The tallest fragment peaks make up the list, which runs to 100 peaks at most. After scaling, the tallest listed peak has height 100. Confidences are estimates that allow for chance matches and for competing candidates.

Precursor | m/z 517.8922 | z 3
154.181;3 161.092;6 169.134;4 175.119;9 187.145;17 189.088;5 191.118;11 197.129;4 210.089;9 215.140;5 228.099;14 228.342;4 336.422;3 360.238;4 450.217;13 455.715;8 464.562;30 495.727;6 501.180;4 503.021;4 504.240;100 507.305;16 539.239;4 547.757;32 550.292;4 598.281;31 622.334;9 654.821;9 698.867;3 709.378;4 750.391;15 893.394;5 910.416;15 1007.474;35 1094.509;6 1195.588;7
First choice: DNNNSNNRGNYNR
Confidence: strong, 90%
Precursor mass error: -1.5 ppm | Bond coverage: 3 of 12 | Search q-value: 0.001 | Protein's organism: Mus musculus | Observed mass: 1550.655 Da
Interpreted peaks: 504.240: y8++ | 1007.474: y8+ | 547.757: y9++ | 175.119: y1+ | 1094.509: y9+ | 495.727: y8-NH3++ | 539.239: y9-NH3++

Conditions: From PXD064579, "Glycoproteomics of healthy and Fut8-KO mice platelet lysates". The sample is from Mus musculus. Conditions of this sample: material: platelet lysate; extract: HILIC glycopeptide enrichment of tryptic peptides. enzyme=trypsin. The instrument in this experiment was Orbitrap Exploris 480; ions were fragmented by HCD.